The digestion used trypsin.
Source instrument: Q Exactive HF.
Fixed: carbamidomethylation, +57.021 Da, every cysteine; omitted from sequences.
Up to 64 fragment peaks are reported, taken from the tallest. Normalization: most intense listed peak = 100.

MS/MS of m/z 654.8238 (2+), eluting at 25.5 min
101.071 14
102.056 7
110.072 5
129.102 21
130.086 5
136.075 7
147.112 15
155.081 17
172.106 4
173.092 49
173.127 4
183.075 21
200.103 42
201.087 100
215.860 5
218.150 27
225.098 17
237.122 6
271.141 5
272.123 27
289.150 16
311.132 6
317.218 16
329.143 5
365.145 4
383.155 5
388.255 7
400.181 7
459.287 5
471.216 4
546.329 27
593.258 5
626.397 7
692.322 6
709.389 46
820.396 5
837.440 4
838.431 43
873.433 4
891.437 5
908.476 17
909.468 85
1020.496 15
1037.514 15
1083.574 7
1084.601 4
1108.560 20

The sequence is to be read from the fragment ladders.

The neutral mass is 1307.633 Da for the 2+ precursor at m/z 654.8238.

y ladder (C-terminus first), start = water + proton (19.018):
y1 147.112: +128.094 = K
y2 218.150: +71.038 = A
y3 317.218: +99.068 = V
y4 388.255: +71.037 = A
y5 459.287: +71.032 = A
y6 546.329: +87.042 = S
y7 709.389: +163.060 = Y
y8 838.431: +129.042 = tentatively E
y9 909.468: +71.037 = A
y10 1037.514: +128.046 = Q
y11 1108.560: +71.046 = A
Beyond the last y ion, up to the whole peptide (MH+): 200.08 = perhaps A + E (order unknown)

Starting from a proton (1.007), the b series reads from the N-terminus:
b2 201.087: +200.080 = perhaps A + E (order unknown)
b3 272.123: +71.036 = A
b4 400.181: +128.058 = Q
b5 471.216: +71.035 = A

Result: [200.080]AQA[129.042]YSAAVAK, incomplete where a mass is shown.

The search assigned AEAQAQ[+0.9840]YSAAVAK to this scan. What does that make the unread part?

The gap of 200.080 is AE, calculated 200.080.
The gap of 129.042 is Q[+0.9840], calculated 129.043.
Total: 1307.636 Da calculated, 1307.633 Da from the precursor.

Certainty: high
Marked peaks:
101.071 → immonium Q
102.056 → immonium E
129.102 → y1-H2O
130.086 → y1-NH3
136.075 → immonium Y
147.112 → y1
172.106 → internal AQ-CO
173.092 → a2
183.075 → b2-H2O
200.103 → internal AQ
201.087 → b2
218.150 → y2
271.141 → internal AQA
272.123 → b3
311.132 → internal EAQ-H2O
317.218 → y3
329.143 → internal EAQ
383.155 → b4-NH3
388.255 → y4
400.181 → b4
459.287 → y5
471.216 → b5
546.329 → y6
709.389 → y7
838.431 → y8
909.468 → y9
1020.496 → y10-NH3
1037.514 → y10
1108.560 → y11